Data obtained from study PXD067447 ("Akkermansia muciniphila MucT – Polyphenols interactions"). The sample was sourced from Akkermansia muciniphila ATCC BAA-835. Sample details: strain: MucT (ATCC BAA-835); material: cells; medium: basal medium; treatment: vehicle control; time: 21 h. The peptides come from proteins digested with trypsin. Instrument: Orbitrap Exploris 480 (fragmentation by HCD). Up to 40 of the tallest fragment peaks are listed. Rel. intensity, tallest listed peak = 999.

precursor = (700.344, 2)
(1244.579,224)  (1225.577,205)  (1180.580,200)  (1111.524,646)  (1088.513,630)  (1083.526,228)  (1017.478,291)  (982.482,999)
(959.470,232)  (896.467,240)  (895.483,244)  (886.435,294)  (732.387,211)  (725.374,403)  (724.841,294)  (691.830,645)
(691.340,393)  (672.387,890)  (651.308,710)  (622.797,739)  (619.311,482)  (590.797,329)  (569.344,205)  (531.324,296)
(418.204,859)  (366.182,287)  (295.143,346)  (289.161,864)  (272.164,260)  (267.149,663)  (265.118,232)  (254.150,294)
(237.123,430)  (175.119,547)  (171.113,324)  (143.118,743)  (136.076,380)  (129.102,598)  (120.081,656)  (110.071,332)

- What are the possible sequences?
  * FFAMTRLDENR (0.99)

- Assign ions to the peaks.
  - 982.48: b8
- 289.16: y2
- 418.20: y3
- 267.15: a2
- 120.08: immonium F
- 1111.52: b9
- 691.83: prec-NH3²⁺
- 1088.51: y9-NH3
- 175.12: y1
- 691.34: prec-H2O²⁺
- 295.14: b2
- 886.44: y7-NH3
- 1017.48: y8-NH3
- 366.18: b3
- 1083.53: a9
- 1225.58: b10